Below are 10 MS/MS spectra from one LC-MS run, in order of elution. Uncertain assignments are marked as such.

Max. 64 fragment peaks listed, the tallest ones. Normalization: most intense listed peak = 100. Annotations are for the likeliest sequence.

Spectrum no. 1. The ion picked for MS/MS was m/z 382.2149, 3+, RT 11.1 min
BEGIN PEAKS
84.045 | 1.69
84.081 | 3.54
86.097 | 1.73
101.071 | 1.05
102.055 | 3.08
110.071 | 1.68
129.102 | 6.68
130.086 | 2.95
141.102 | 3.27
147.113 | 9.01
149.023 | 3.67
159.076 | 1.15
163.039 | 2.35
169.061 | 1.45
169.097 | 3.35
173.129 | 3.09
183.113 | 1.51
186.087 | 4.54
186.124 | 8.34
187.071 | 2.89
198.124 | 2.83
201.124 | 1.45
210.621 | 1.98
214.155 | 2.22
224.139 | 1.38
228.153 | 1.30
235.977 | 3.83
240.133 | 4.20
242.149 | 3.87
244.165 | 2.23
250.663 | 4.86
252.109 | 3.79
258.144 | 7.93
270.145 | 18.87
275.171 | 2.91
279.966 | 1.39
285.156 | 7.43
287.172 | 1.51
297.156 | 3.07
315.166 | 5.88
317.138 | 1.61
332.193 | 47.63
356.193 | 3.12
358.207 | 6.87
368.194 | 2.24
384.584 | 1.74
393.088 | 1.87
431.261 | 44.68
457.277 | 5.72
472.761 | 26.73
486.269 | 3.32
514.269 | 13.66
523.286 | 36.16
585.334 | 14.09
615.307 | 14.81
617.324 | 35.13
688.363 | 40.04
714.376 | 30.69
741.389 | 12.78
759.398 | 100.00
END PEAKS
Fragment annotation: y_1 +K at 147.113 | y_2 +Q at 275.171 | y_3 +G at 332.193 | y_4 +V at 431.261 | y_6 +GE at 617.324 | y_7 +A at 688.363 | y_8 +A at 759.398 | y_9^2+ +K(+57.02) at 472.761 | y_10^2+ +T at 523.286 | b_2 +VT at 201.124 | b_4 +K(+57.02)A at 457.277 | b_6 +AG at 585.334 | b_7 +E at 714.376 | y_1-18 at 129.102 | y_1-17 at 130.086 | y_2-17 at 258.144 | y_3-17 at 315.166 | y_8-18 at 741.389 | b_2-18 at 183.113 | a_2 at 173.129 | int. GE-28 at 159.076 | int. GE-18 at 169.061 | int. GQ at 186.087 | int. GE at 187.071 | int. VGQ at 285.156 | int. TK(+57.02) at 287.172 | int. TK(+57.02)A at 358.207 | imm. E-18 at 84.045 | imm. K-17 at 84.081 | imm. Q at 101.071 | imm. E at 102.055
Assignment: VTK(+57.02)AAGEVGQK
Confidence: good
Modifications: carbamidomethylation on K3
Calculated monoisotopic mass: 1143.6248 Da
Bonds covered: 10 of 10

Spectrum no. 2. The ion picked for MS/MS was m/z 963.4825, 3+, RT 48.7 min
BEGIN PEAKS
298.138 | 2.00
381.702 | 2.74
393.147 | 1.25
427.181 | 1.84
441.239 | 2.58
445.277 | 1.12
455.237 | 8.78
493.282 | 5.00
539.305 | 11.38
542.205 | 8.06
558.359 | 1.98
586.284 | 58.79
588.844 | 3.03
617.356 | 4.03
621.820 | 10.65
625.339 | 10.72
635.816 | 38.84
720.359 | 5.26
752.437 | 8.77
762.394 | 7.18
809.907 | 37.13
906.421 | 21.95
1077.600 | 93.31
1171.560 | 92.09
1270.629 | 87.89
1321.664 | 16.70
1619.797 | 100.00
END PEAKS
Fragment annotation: y_4 at 445.277 | y_5 +L at 558.359 | y_6 +H(+57.02) at 752.437 | y_9 +PEV at 1077.600 | y_9^2+ at 539.305 | y_11 +ED at 1321.664 | y_14^2+ +PAE at 809.907 | b_5 at 625.339 | b_6 +H at 762.394 | b_6^2+ at 381.702 | b_7^2+ +F at 455.237 | b_9 +FD at 1171.560 | b_9^2+ at 586.284 | b_10 +V at 1270.629 | b_10^2+ at 635.816 | b_15^2+ at 906.421 | b_4-17 at 493.282 | int. PAE at 298.138 | int. PAEE at 427.181 | int. PAEED at 542.205
Assignment: RKPQDHFFDVPAEEDPEVH(+57.02)LGQLK
Confidence: tentative

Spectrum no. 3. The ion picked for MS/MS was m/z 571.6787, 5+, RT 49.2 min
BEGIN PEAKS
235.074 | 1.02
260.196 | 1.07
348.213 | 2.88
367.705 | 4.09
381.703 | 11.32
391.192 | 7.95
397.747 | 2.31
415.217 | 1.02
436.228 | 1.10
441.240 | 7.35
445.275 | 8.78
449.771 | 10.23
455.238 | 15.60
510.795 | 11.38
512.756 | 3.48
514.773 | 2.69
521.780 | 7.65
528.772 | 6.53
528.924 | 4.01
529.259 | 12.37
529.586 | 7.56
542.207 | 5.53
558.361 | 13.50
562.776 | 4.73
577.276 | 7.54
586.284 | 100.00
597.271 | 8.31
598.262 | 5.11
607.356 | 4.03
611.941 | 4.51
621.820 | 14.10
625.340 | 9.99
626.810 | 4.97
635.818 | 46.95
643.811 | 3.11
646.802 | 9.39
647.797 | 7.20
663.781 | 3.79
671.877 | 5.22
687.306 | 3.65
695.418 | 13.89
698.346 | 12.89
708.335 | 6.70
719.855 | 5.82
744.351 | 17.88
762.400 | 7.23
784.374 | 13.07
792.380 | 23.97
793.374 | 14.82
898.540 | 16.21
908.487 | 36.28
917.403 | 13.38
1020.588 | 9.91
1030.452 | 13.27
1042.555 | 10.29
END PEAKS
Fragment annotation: y_2 +LK at 260.196 | y_4 +GQ at 445.275 | y_5 +L at 558.361 | y_6 +H at 695.418 | y_6^2+ at 348.213 | y_7^2+ +V at 397.747 | y_9 +PE at 1020.588 | y_9^2+ at 510.795 | y_11^2+ +E(+21.98)D at 643.811 | y_12^2+ +E at 708.335 | y_14^2+ +PA at 792.380 | b_8^2+ at 529.259
Assignment: RKPEDHFFDVPAEEDPEVHLGQLK, carrying a sodium ion in place of a proton (+21.982 Da) at an undetermined site
Confidence: tentative

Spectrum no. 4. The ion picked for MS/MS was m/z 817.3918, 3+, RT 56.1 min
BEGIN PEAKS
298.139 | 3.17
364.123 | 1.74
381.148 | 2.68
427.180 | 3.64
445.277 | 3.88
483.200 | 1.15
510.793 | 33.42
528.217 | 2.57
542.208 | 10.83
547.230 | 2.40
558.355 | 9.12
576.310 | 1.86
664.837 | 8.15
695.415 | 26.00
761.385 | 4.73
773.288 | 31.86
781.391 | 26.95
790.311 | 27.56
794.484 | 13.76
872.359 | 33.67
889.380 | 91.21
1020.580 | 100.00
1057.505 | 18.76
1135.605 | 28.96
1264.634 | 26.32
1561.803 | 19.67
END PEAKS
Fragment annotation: y_4 at 445.277 | y_5 +L at 558.355 | y_6 +H at 695.415 | y_7 +V at 794.484 | y_9 +PE at 1020.580 | y_9^2+ at 510.793 | y_10 +D at 1135.605 | y_14^2+ at 781.391 | b_3 +QDH at 381.148 | b_4 +F at 528.217 | b_6 +FD at 790.311 | b_7 +V at 889.380 | b_3-17 at 364.123 | b_6-17 at 773.288 | b_7-17 at 872.359 | int. PAE at 298.139 | int. PAEE at 427.180 | int. PAEED at 542.208 | int. DHFF at 547.230 | int. PEVHL at 576.310
Assignment: QDHFFDVPAEEDPEVHLGQLK
Confidence: firm
Modifications: none
Calculated monoisotopic mass: 2449.1550 Da
Bonds covered: 10 of 20
Peptide ends: one end was not made by the enzyme

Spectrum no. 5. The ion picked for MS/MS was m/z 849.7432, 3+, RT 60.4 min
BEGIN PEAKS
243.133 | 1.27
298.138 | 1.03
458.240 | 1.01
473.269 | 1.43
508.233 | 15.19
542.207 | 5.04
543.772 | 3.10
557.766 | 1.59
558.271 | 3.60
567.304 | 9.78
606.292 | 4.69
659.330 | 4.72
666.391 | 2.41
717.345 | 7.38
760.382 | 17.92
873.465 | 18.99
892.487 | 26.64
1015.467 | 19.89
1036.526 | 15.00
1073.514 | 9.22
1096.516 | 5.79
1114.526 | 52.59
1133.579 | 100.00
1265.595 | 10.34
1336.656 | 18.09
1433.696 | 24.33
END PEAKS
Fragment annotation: y_6 at 666.391 | y_8 +PE at 892.487 | y_11 +EED at 1265.595 | y_13 +PA at 1433.696 | y_13^2+ at 717.345 | b_5 at 606.292 | b_8 +FFD at 1015.467 | b_8^2+ at 508.233 | b_9 +V at 1114.526 | b_9^2+ at 557.766 | y_2-17 at 243.133 | b_9-18 at 1096.516 | int. PAE at 298.138 | int. PAEED at 542.207
Assignment: KPQDHFFDVPAEEDPEVHLGQL
Confidence: good
Modifications: none
Calculated monoisotopic mass: 2546.2078 Da
Bonds covered: 6 of 21
Peptide ends: one end was not made by the enzyme

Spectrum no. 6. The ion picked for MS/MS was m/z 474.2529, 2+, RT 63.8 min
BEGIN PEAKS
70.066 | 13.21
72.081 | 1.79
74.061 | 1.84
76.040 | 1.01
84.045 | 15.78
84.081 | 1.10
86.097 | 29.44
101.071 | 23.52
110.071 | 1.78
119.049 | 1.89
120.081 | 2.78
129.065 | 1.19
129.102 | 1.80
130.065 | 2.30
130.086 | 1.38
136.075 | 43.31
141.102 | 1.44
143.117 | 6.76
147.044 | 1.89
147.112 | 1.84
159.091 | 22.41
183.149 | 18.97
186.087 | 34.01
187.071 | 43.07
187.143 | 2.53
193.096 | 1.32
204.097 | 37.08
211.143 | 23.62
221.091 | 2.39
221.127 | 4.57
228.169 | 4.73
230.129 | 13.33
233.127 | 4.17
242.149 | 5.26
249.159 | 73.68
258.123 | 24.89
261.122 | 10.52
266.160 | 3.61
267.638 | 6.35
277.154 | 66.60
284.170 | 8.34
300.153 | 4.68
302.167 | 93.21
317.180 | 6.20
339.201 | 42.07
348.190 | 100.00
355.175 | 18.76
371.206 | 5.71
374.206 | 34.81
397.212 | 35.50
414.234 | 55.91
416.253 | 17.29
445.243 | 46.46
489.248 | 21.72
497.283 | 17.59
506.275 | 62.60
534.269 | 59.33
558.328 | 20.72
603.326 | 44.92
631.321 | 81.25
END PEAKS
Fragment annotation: y_1 +G at 76.040 | y_2 +Q at 204.097 | y_3 +L at 317.180 | y_4 +P at 414.234 | b_2 +YI at 277.154 | b_3 +A at 348.190 | b_4 +W at 534.269 | b_5 +P at 631.321 | y_2-18 at 186.087 | y_2-17 at 187.071 | y_3-17 at 300.153 | a_2 at 249.159 | a_4 at 506.275 | a_5 at 603.326 | int. PL-28 at 183.149 | int. PL at 211.143 | int. AW-28 at 230.129 | int. LQ at 242.149 | int. AW at 258.123 | int. PLQ at 339.201 | int. AWP at 355.175 | int. IAW at 371.206 | imm. P at 70.066 | imm. Q-17 at 84.045 | imm. L/I at 86.097 | imm. Q at 101.071 | imm. Y at 136.075 | imm. W at 159.091
Assignment: YIAWPLQG
Confidence: firm
Modifications: none
Calculated monoisotopic mass: 946.4913 Da
Bonds covered: 6 of 7
Peptide ends: one end was not made by the enzyme

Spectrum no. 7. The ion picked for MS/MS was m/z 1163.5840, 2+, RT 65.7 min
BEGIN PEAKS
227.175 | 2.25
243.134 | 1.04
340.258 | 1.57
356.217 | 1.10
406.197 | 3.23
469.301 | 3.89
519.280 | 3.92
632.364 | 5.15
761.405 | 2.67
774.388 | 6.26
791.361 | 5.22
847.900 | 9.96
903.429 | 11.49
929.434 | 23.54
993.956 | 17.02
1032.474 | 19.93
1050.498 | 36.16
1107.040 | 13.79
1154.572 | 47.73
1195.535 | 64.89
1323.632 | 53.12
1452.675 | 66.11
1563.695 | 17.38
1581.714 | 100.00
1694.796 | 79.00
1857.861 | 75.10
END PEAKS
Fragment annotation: y_5 at 774.388 | y_6 +E at 903.429 | y_7 +E at 1032.474 | y_8 +Y at 1195.535 | y_9 +K at 1323.632 | y_10 +E at 1452.675 | y_11 +E at 1581.714 | y_11^2+ at 791.361 | y_12 +L at 1694.796 | y_12^2+ at 847.900 | y_13 +Y at 1857.861 | y_13^2+ at 929.434 | y_14^2+ +E at 993.956 | y_15^2+ +L at 1050.498 | y_16^2+ +L at 1107.040 | b_2 +LL at 227.175 | b_3 +L at 340.258 | b_4 +E at 469.301 | b_5 +Y at 632.364 | y_11-18 at 1563.695 | precursor-18^2+ at 1154.572 | int. LE at 243.134 | int. LLE at 356.217 | int. LEY at 406.197 | int. LLEY at 519.280
Assignment: LLLEYLEEKYEEH(+57.02)LYER
Confidence: tentative
Next best: LLLEYLEEKYEEHLYE(+57.02)R, speculative

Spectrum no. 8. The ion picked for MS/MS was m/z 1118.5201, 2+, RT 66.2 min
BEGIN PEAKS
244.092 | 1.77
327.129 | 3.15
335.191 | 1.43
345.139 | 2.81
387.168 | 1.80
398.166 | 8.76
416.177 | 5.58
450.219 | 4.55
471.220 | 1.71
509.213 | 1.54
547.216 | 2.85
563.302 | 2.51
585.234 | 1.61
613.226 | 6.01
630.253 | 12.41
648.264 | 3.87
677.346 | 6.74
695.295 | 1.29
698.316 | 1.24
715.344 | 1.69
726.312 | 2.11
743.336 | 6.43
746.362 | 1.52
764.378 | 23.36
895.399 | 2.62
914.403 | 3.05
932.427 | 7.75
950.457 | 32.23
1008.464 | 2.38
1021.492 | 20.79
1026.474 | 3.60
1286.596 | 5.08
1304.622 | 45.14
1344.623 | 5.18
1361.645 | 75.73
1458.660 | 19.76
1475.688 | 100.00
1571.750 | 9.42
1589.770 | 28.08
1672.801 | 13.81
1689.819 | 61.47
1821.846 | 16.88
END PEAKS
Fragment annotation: y_3 +TSK at 335.191 | y_4 +D at 450.219 | y_5 +I at 563.302 | y_6 +N at 677.346 | y_7 +S at 764.378 | y_8 +W at 950.457 | y_9 +A at 1021.492 | y_11 +PW at 1304.622 | y_12 +G at 1361.645 | y_13 +N at 1475.688 | y_15 +TI at 1689.819 | b_2 +(+57.02)-GE at 244.092 | b_3 +T at 345.139 | b_4 +A at 416.177 | b_5 +M at 547.216 | b_6 +T at 648.264 | y_7-18 at 746.362 | y_12-17 at 1344.623 | y_13-17 at 1458.660 | y_14-17 at 1571.750 | y_15-17 at 1672.801 | b_3-18 at 327.129 | b_4-18 at 398.166 | b_6-18 at 630.253 | b_7-18 at 743.336 | b_9-18 at 914.403
Assignment: (+57.02)-GETAMTINGPWAWSNIDTSK
Confidence: speculative
Next best: GE(+57.02)TAMTINGPWAWSNIDTSK, speculative

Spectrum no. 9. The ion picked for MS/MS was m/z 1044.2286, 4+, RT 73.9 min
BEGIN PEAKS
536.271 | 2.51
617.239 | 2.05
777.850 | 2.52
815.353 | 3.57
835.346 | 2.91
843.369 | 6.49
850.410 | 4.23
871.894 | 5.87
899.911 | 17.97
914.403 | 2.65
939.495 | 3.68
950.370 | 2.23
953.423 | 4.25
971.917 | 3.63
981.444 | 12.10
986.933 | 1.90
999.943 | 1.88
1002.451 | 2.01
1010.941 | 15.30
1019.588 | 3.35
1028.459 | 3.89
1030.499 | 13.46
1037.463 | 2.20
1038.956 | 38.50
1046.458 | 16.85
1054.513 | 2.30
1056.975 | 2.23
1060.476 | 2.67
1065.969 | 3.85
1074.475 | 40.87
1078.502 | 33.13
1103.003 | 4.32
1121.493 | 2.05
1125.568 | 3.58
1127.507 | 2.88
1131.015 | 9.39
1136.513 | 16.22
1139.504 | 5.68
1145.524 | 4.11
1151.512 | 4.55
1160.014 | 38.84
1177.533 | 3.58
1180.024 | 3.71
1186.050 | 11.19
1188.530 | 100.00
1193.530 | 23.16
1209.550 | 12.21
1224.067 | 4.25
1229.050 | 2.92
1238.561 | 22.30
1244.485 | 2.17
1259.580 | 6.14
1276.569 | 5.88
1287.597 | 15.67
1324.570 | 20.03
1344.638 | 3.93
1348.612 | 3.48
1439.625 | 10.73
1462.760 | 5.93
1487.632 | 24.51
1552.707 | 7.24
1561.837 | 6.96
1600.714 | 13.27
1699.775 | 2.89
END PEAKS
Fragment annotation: y_7 at 850.410 | y_8 +M at 981.444 | y_9 +P at 1078.502 | y_10 +D at 1193.530 | y_11 +M at 1324.570 | y_12 +Y at 1487.632 | y_13 +L at 1600.714 | y_14 +V at 1699.775 | b_13^2+ at 777.850 | b_14^2+ +M at 843.369 | b_15^2+ +L at 899.911 | b_17^2+ +YD at 1038.956 | b_18^2+ +A at 1074.475 | b_19^2+ +L at 1131.015 | b_20^2+ +D at 1188.530 | b_22^2+ +VV at 1287.597 | b_10-18 at 1177.533 | b_18-17^2+ at 1065.969 | b_20-17^2+ at 1180.024 | b_21-18^2+ at 1229.050 | int. PMC(+57.02)LD at 617.239
Assignment: TYLNGDH(+57.02)VTHPDFMLYDALDVVLYMDPMC(+57.02)LDAFPK
Confidence: speculative
Next best: TYLNGDHVTH(+57.02)PDFMLYDALDVVLYMDPMC(+57.02)LDAFPK, speculative; TYLNGD(+57.02)HVTHPDFMLYDALDVVLYMDPMC(+57.02)LDAFPK, speculative

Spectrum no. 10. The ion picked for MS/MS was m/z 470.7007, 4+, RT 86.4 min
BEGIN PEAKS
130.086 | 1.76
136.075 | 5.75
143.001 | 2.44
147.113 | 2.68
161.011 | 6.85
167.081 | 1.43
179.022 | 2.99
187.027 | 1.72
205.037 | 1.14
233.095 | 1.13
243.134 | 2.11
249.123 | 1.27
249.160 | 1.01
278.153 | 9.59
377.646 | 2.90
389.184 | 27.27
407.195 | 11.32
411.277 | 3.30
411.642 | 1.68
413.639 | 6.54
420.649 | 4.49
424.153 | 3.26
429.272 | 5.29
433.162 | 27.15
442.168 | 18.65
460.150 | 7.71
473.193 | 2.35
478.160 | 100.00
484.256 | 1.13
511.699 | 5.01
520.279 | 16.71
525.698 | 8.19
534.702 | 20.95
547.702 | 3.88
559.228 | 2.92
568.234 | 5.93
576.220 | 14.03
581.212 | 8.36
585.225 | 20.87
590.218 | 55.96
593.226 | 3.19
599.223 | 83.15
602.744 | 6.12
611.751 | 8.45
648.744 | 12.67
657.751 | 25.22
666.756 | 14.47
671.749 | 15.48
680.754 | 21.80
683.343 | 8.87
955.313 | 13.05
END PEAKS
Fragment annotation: y_1 +K at 147.113 | y_2 +M at 278.153 | y_3 +E at 407.195 | y_4 +L at 520.279 | y_5 +Y at 683.343 | y_9^2+ at 568.234 | y_10^2+ +S at 611.751 | b_8 at 955.313 | y_1-17 at 130.086 | y_3-18 at 389.184 | y_9-18^2+ at 559.228 | y_10-18^2+ at 602.744 | a_2 at 249.123 | imm. Y at 136.075
Assignment: EFFSFSGDIEYLEMK with a calcium ion in place of two protons (+37.947 Da) (unlocalised)
Confidence: good

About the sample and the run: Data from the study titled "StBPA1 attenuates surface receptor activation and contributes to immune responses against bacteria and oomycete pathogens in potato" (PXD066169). In terms of species, the sample is from Solanum tuberosum. The study examines how the potato immune regulator StBPA1 controls pattern-recognition receptor signalling and resistance to bacterial wilt and late blight. This run is an in vitro kinase assay in which recombinant GST-StBPA was incubated with the MBP-StBAK1 kinase domain, and phosphorylation sites on StBPA were mapped by LC-MS/MS. The sample: material: recombinant protein (GST-StBPA) in vitro kinase reaction; treatment: MBP-StBAK1 kinase domain. Protease used: trypsin. Instrument = Q Exactive.